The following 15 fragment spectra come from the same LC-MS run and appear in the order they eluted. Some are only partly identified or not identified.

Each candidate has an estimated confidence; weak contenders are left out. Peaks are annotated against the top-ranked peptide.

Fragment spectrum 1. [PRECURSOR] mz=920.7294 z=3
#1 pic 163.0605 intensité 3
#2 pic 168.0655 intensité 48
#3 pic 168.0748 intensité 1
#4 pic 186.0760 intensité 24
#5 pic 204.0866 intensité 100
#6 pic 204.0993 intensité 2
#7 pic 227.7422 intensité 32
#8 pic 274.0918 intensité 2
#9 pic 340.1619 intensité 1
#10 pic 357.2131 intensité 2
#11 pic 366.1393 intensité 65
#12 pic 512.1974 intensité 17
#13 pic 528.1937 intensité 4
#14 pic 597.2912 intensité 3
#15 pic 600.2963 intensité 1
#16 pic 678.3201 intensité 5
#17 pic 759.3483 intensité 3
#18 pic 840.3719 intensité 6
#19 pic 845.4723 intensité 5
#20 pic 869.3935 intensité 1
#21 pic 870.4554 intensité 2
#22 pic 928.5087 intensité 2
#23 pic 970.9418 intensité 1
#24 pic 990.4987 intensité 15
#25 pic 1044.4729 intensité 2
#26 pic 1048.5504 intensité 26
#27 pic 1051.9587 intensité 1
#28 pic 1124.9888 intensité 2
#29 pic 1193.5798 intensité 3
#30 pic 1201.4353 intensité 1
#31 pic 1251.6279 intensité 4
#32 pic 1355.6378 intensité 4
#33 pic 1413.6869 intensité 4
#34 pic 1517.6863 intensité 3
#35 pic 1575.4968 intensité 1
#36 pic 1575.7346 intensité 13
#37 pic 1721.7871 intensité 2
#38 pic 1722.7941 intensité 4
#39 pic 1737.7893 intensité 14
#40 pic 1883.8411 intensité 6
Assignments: none
Plausible peptides: unknown

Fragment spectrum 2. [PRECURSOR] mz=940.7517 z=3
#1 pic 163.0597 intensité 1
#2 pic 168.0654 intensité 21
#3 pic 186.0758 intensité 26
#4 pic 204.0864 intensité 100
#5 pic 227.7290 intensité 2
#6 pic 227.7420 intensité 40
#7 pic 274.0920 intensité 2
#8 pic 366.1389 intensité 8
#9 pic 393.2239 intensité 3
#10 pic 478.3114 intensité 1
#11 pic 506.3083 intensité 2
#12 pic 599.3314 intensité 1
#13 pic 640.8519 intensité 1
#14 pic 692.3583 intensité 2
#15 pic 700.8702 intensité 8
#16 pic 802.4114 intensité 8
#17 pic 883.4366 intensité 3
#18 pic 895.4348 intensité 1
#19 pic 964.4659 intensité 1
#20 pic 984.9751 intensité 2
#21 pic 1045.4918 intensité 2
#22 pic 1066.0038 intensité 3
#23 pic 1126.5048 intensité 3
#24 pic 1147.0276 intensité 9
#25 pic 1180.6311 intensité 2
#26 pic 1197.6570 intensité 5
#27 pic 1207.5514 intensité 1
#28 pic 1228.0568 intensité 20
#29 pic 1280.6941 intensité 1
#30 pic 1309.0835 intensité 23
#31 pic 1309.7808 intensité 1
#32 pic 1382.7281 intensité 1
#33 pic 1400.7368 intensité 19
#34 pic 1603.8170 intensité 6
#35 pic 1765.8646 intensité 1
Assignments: 692.3583 is y6; 393.2239 is b4; 506.3083 is b5 +I; 478.3114 is a5; 168.0654 is HexNAc-2H2O; 186.0758 is HexNAc-H2O; 204.0864 is HexNAc; 366.1389 is HexHexNAc; 599.3314 is Y0(2+); 700.8702 is Y1(2+); 802.4114 is Y2(2+); 883.4366 is Y3(2+); 964.4659 is Y4(2+); 1045.4918 is Y5(2+); 1197.6570 is Y0; 1400.7368 is Y1; 1603.8170 is Y2; 1765.8646 is Y3
Plausible peptides:
- VGVHIN[Glycan:HexNAc4Hex5]TTQTK (confidence 0.90)
Precursor mass error: +0.1 ppm
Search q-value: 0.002

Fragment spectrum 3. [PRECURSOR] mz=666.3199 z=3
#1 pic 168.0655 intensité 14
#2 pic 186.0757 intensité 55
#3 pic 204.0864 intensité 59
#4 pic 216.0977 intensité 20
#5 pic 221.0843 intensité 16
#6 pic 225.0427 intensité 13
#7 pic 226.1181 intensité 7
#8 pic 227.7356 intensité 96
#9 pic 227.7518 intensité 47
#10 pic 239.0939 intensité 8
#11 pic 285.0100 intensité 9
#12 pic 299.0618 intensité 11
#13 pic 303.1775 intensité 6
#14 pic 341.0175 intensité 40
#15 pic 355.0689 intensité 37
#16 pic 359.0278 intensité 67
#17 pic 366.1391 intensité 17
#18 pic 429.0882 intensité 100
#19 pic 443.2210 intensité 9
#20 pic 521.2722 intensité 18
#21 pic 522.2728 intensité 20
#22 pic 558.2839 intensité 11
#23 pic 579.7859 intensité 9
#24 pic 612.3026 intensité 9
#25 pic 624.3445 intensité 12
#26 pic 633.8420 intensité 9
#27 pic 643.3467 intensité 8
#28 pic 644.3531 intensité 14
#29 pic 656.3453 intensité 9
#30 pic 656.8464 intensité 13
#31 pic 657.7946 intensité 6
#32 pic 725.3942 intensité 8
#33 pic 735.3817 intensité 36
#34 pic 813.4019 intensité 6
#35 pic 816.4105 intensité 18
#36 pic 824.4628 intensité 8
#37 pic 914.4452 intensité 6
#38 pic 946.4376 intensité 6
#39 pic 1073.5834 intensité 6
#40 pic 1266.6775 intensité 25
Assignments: none
Plausible peptides: not identified

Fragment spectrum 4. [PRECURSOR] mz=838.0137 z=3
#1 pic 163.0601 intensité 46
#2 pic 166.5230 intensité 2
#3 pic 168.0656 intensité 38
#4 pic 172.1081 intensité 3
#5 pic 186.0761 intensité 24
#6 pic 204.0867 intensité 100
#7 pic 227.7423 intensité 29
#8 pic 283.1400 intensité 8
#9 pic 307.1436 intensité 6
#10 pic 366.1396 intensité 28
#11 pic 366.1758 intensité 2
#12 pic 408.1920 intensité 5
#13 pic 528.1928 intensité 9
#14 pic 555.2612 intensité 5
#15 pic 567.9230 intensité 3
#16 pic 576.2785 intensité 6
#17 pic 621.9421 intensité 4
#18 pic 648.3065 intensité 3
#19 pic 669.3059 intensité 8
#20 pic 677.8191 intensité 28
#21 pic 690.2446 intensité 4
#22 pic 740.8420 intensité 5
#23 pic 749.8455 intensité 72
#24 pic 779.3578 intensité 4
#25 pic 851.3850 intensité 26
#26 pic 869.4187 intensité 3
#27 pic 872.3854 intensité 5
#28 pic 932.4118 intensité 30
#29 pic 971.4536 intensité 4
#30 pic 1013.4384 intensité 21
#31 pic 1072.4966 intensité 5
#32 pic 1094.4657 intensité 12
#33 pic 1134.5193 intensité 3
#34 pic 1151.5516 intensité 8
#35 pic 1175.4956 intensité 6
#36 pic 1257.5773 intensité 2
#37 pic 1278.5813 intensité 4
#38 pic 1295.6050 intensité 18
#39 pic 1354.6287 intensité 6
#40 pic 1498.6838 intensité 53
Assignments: 307.1436 is y2 +C[Carbamidomethyl]K; 408.1920 is y3 +T; 555.2612 is y4 +F; 669.3059 is y5 +N; 869.4187 is y7 +TV; 1151.5516 is y10 +PGQ; 576.2785 is y10(2+); 1134.5193 is y10-NH3; 971.4536 is b10-H2O; 168.0656 is HexNAc-2H2O; 186.0761 is HexNAc-H2O; 204.0867 is HexNAc; 366.1396 is HexHexNAc; 528.1928 is Hex2HexNAc; 567.9230 is Y2(3+); 621.9421 is Y3(3+); 648.3065 is Y0(2+); 749.8455 is Y1(2+); 851.3850 is Y2(2+); 932.4118 is Y3(2+); 1013.4384 is Y4(2+); 1094.4657 is Y5(2+); 1295.6050 is Y0; 1498.6838 is Y1; 283.1400 is PGQ internal
Plausible peptides:
- GSPGQTVN[Glycan:HexNAc2Hex5]FTC[Carbamidomethyl]K (confidence 0.90)
Precursor mass error: -0.5 ppm
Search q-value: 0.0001

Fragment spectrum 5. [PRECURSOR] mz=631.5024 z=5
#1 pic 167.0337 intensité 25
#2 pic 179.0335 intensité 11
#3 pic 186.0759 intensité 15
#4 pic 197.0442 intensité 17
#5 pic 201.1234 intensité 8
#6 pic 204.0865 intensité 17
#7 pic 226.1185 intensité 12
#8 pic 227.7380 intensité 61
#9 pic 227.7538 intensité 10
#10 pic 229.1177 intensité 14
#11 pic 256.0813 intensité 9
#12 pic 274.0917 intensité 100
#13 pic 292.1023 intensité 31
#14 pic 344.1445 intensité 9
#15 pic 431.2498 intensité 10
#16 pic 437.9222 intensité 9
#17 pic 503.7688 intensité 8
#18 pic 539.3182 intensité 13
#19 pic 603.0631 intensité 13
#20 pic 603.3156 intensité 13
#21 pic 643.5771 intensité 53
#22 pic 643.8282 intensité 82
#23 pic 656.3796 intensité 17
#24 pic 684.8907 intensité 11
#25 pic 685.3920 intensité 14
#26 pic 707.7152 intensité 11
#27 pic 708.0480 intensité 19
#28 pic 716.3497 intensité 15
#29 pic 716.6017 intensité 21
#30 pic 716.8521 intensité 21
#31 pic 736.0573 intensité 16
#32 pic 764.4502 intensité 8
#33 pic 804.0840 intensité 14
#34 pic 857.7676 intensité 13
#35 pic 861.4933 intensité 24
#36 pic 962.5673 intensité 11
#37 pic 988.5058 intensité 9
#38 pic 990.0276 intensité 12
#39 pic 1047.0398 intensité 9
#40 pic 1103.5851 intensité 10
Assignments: none
Plausible peptides: no peptide assigned

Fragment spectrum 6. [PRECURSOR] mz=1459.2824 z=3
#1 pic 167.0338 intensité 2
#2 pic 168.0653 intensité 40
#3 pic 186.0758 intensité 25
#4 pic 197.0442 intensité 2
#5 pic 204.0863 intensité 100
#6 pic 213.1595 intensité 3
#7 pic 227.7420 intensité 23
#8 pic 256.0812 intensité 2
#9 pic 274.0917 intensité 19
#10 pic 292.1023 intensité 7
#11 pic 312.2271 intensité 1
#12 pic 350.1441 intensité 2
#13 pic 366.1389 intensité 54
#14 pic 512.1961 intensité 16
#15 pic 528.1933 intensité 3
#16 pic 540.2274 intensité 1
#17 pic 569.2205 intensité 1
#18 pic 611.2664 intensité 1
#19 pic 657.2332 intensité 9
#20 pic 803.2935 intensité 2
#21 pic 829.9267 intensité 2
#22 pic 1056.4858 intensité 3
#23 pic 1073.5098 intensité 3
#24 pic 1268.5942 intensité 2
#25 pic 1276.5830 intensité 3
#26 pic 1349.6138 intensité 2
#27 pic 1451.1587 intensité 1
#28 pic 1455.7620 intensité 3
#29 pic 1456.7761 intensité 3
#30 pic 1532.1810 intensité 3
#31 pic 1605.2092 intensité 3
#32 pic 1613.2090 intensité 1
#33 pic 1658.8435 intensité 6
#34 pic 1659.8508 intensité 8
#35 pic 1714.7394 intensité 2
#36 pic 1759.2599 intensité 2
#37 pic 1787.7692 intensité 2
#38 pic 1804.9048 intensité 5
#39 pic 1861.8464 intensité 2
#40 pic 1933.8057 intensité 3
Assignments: 1073.5098 is y10; 213.1595 is b2 +VL; 312.2271 is b3 +V; 1056.4858 is y10-NH3; 168.0653 is HexNAc-2H2O; 186.0758 is HexNAc-H2O; 204.0863 is HexNAc; 274.0917 is NeuAc-H2O; 292.1023 is NeuAc; 366.1389 is HexHexNAc; 512.1961 is HexHexNAcFuc; 528.1933 is Hex2HexNAc; 657.2332 is HexHexNAcNeuAc; 829.9267 is Y1(2+); 1455.7620 is Y0; 1658.8435 is Y1; 1804.9048 is Y1+Fuc; 540.2274 is PPSEE internal; 611.2664 is PPSEEA internal; 1456.7761 is Y0 M+1; 1659.8508 is Y1 M+1
Plausible peptides:
- VLVAPPSEEAN[Glycan:HexNAc6Hex6Fuc1NeuAc2]TTK picked at isotope +1 (confidence 0.90)
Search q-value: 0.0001

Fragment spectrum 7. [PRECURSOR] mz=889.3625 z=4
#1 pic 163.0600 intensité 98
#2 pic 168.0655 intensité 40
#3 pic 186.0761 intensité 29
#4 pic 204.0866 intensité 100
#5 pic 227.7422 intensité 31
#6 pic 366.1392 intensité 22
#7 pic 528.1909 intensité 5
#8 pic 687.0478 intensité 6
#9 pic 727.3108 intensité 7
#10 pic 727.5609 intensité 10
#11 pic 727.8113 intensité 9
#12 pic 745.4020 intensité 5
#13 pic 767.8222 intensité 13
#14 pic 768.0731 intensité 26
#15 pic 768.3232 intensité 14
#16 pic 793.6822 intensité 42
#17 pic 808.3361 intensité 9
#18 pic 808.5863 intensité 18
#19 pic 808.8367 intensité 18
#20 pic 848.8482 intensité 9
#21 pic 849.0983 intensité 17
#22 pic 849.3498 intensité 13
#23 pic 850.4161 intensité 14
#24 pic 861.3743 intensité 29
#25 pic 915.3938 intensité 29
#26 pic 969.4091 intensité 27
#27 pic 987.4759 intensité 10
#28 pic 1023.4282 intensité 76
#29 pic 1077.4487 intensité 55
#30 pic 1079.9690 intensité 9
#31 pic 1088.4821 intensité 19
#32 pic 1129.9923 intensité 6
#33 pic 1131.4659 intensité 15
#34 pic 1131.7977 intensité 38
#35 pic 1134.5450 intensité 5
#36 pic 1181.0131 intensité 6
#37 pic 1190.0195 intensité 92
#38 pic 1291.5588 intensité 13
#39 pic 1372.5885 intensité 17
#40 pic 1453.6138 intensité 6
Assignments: none
Plausible peptides: not identified

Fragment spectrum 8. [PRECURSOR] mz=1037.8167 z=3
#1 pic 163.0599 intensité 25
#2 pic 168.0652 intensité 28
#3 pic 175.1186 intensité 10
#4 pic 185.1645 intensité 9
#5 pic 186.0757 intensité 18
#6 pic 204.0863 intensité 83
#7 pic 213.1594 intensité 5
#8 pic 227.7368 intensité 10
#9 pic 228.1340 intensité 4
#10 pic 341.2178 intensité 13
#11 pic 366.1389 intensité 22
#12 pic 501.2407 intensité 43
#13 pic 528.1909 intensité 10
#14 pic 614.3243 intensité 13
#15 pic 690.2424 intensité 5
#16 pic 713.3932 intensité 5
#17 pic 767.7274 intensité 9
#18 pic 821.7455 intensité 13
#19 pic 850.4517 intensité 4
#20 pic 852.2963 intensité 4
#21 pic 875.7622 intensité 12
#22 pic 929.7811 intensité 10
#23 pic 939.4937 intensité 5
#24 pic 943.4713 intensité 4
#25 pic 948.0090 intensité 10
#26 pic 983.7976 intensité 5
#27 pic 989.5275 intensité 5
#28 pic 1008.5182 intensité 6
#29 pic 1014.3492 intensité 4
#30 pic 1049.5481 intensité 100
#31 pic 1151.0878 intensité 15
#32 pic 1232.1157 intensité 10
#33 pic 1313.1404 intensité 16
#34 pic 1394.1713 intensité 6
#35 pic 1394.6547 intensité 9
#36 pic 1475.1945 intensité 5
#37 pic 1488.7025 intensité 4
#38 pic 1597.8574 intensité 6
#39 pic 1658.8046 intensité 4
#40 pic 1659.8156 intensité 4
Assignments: 175.1186 is y1 +R; 501.2407 is y4 +PND; 614.3243 is y5 +I; 713.3932 is y6 +V; 850.4517 is y7 +H; 1008.5182 is y9 +GT; 213.1594 is b2 +LV; 341.2178 is b3 +Q; 185.1645 is a2; 168.0652 is HexNAc-2H2O; 186.0757 is HexNAc-H2O; 204.0863 is HexNAc; 366.1389 is HexHexNAc; 528.1909 is Hex2HexNAc; 767.7274 is Y2(3+); 821.7455 is Y3(3+); 875.7622 is Y4(3+); 929.7811 is Y5(3+); 948.0090 is Y0(2+); 1049.5481 is Y1(2+); 1151.0878 is Y2(2+); 1232.1157 is Y3(2+); 1313.1404 is Y4(2+); 1394.1713 is Y5(2+); 228.1340 is VQ internal
Plausible peptides:
- LVQVGIYN[Glycan:HexNAc2Hex5]GTHVIPNDR (confidence 0.90)
Precursor mass error: -0.2 ppm
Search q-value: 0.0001

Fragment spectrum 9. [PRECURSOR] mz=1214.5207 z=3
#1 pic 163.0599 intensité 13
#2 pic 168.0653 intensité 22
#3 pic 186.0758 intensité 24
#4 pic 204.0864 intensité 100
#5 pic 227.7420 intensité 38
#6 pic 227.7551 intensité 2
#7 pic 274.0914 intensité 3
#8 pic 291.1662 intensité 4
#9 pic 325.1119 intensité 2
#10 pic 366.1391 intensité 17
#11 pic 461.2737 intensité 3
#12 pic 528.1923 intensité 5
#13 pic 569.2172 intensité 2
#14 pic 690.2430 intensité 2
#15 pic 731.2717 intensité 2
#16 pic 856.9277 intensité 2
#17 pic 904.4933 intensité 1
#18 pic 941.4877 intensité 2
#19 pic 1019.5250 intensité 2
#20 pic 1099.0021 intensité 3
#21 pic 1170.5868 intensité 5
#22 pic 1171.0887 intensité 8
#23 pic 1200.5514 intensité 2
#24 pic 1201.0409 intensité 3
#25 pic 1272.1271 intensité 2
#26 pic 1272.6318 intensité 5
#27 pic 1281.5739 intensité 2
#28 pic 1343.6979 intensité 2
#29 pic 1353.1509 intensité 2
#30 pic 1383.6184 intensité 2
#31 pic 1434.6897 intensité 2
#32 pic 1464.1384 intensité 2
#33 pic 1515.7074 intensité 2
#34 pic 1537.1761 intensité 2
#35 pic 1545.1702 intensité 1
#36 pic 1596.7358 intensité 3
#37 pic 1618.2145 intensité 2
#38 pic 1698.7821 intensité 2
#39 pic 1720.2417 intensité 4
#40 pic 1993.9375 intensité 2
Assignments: 291.1662 is y3 +SGK; 461.2737 is y5 +AV; 904.4933 is y9; 1019.5250 is y10 +D; 1343.6979 is y13 +PNL; 731.2717 is b7-NH3; 168.0653 is HexNAc-2H2O; 186.0758 is HexNAc-H2O; 204.0864 is HexNAc; 366.1391 is HexHexNAc; 528.1923 is Hex2HexNAc; 1099.0021 is Y1(2+); 1200.5514 is Y2(2+); 1281.5739 is Y3(2+); 1993.9375 is Y0
Plausible peptides:
- TNSTC[Carbamidomethyl]SPNLDAC[Carbamidomethyl]LVAVSGK with an N-glycan of about 1648 Da, composition not settled (confidence 0.90)

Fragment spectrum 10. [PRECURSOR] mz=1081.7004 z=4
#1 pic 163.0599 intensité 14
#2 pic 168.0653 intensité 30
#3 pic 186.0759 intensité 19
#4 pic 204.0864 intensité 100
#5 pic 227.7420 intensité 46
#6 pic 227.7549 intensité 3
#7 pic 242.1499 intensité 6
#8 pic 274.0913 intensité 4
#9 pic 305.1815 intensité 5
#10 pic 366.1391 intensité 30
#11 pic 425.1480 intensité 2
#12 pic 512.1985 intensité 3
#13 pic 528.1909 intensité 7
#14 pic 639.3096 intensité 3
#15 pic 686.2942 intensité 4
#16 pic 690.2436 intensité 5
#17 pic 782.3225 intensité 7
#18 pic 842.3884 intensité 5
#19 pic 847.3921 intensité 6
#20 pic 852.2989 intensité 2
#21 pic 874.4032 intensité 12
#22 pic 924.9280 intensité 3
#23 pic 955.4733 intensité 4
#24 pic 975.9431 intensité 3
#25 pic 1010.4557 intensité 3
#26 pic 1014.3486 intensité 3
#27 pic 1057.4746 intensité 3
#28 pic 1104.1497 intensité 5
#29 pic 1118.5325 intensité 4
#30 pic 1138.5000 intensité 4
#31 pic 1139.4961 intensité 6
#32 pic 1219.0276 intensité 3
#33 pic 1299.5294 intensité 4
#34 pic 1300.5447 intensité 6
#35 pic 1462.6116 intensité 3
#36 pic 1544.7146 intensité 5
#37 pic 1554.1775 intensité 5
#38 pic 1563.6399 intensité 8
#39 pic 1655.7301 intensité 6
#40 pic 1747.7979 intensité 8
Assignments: 305.1815 is y3 +SAK; 639.3096 is y6 +GNY; 1544.7146 is y14; 242.1499 is b2 +LQ; 847.3921 is b8; 1010.4557 is b9 +Y; 1139.4961 is b10 +E; 1299.5294 is b11 +C[Carbamidomethyl]; 1563.6399 is b13 +YT; 168.0653 is HexNAc-2H2O; 186.0759 is HexNAc-H2O; 204.0864 is HexNAc; 366.1391 is HexHexNAc; 528.1909 is Hex2HexNAc; 1104.1497 is Y1(3+); 1554.1775 is Y0(2+); 1655.7301 is Y1(2+); 425.1480 is C[Carbamidomethyl]YT internal
Plausible peptides:
- LQAQDSGFYEC[Carbamidomethyl]YTPSTDTQYLGNYSAK carrying about 1216 Da of N-glycan of unsettled composition (confidence 0.90)

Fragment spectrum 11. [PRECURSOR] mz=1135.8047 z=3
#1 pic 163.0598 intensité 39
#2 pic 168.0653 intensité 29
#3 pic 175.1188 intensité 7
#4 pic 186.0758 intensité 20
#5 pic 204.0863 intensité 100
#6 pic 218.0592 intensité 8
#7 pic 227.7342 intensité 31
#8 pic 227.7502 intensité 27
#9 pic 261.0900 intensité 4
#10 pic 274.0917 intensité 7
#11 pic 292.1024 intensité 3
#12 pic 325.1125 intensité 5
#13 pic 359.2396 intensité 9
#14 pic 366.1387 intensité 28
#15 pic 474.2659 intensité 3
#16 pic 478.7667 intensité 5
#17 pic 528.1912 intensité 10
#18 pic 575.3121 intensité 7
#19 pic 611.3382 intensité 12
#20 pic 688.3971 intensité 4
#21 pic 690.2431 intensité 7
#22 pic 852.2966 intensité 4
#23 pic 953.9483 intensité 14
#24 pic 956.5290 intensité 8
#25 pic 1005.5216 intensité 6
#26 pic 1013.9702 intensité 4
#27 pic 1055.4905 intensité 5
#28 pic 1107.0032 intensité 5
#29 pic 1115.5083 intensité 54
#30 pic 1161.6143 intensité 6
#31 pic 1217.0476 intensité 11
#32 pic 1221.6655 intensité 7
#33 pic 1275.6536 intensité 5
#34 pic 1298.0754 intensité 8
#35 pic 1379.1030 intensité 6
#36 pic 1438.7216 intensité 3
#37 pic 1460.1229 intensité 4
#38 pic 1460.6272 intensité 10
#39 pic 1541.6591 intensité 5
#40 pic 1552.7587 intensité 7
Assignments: 175.1188 is y1 +R; 359.2396 is y3 +LA; 474.2659 is y4 +D; 575.3121 is y5 +T; 688.3971 is y6 +I; 218.0592 is b2 +GC[Carbamidomethyl]; 168.0653 is HexNAc-2H2O; 186.0758 is HexNAc-H2O; 204.0863 is HexNAc; 366.1387 is HexHexNAc; 528.1912 is Hex2HexNAc; 1013.9702 is Y0(2+); 1115.5083 is Y1(2+); 1217.0476 is Y2(2+); 1298.0754 is Y3(2+); 1379.1030 is Y4(2+); 1460.1229 is Y5(2+); 261.0900 is ME internal; 1460.6272 is Y5(2+) M+1
Plausible peptides:
- GC[Carbamidomethyl]MESINYNGVNITDLAR, glycosylated (about 1378 Da of glycan, composition uncertain) (confidence 0.90)

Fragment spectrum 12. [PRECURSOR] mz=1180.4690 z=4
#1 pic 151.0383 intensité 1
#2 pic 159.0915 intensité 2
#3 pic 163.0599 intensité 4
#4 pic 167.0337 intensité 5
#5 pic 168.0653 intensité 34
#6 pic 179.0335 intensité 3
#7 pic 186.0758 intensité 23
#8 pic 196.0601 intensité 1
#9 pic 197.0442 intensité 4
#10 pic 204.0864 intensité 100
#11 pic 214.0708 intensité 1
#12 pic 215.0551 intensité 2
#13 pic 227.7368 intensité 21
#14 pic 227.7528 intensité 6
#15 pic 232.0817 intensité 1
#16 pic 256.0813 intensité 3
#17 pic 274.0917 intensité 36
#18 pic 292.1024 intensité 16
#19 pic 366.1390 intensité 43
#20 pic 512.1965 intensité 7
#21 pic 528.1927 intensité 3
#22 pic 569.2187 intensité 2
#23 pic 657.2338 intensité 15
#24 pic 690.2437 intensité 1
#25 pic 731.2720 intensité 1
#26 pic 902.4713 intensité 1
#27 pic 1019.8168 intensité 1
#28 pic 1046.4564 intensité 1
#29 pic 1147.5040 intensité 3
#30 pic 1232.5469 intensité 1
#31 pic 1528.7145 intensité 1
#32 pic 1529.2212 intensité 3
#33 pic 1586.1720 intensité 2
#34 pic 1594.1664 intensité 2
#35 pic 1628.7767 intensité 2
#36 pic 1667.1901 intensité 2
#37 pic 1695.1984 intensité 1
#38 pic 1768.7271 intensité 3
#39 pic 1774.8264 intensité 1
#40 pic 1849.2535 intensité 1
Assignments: none
Plausible peptides: no confident match

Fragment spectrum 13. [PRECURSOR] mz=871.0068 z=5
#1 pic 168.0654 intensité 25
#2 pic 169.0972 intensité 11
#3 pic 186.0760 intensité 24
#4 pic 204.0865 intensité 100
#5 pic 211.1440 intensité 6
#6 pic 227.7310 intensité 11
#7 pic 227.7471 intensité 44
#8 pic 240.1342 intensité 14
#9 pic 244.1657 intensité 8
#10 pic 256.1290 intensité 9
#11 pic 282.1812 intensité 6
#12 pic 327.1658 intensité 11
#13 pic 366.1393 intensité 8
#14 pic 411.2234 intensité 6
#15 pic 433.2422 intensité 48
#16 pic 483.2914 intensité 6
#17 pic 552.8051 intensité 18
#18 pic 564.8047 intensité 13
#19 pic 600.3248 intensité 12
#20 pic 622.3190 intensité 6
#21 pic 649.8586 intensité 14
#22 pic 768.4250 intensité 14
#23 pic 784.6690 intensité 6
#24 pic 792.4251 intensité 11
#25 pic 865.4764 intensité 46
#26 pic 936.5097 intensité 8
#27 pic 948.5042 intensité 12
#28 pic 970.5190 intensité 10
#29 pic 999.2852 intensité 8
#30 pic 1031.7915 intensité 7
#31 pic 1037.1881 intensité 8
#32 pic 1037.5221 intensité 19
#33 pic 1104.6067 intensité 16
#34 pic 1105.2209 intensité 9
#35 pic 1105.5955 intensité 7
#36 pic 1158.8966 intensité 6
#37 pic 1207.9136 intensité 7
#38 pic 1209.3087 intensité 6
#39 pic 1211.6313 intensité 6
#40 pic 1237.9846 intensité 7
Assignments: none
Plausible peptides: unknown

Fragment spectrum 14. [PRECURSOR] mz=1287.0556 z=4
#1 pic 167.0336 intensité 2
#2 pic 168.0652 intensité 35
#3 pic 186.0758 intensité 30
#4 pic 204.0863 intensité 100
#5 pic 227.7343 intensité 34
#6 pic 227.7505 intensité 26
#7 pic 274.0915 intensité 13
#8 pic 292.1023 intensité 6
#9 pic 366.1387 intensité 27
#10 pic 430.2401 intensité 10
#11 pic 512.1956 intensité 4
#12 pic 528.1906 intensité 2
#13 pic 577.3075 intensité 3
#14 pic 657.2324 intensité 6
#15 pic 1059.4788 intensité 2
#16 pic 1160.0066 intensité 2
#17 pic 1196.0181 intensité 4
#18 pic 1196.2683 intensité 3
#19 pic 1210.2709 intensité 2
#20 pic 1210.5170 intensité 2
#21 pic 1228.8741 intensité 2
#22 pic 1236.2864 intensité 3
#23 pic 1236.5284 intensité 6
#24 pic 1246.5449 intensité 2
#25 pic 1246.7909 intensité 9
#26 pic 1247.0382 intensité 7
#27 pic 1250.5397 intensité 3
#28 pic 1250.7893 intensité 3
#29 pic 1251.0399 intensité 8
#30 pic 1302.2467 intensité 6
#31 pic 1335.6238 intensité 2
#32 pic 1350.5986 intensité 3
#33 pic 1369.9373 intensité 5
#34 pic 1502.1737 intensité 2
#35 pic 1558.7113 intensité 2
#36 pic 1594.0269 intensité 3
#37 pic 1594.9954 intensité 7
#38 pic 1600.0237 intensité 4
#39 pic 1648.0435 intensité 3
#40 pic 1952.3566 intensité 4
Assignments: none
Plausible peptides: none found

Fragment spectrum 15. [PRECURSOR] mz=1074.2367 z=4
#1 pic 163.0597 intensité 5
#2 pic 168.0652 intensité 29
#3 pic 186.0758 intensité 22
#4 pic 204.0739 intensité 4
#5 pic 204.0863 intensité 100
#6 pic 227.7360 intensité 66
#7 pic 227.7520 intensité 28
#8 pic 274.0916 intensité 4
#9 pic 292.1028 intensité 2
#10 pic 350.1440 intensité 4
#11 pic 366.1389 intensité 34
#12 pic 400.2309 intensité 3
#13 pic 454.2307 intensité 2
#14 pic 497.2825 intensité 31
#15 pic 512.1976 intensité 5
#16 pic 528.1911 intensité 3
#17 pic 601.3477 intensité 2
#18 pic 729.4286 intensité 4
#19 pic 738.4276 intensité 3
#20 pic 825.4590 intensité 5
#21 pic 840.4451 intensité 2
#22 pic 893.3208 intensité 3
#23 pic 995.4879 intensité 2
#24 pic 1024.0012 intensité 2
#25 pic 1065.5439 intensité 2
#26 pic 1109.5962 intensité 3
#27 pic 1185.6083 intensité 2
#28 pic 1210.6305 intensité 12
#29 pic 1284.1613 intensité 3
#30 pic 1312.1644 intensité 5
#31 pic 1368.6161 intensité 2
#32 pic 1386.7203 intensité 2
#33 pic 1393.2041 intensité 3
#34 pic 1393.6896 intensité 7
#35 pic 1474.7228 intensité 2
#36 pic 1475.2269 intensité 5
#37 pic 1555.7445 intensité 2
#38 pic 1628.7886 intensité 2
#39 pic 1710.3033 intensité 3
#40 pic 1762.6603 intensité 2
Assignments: 400.2309 is y4; 497.2825 is y5 +P; 738.4276 is y8 +GAL; 825.4590 is y9 +S; 454.2307 is b5; 168.0652 is HexNAc-2H2O; 186.0758 is HexNAc-H2O; 204.0863 is HexNAc; 366.1389 is HexHexNAc; 512.1976 is HexHexNAcFuc; 528.1911 is Hex2HexNAc; 1210.6305 is Y1(2+); 1312.1644 is Y2(2+); 1393.2041 is Y3(2+)
Plausible peptides:
- IGPGEPLELLC[Carbamidomethyl]NVSGALPPAGR carrying about 2077 Da of N-glycan of unsettled composition (confidence 0.90)

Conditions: Protease for the digest: trypsin. Note that fragmentation was by HCD.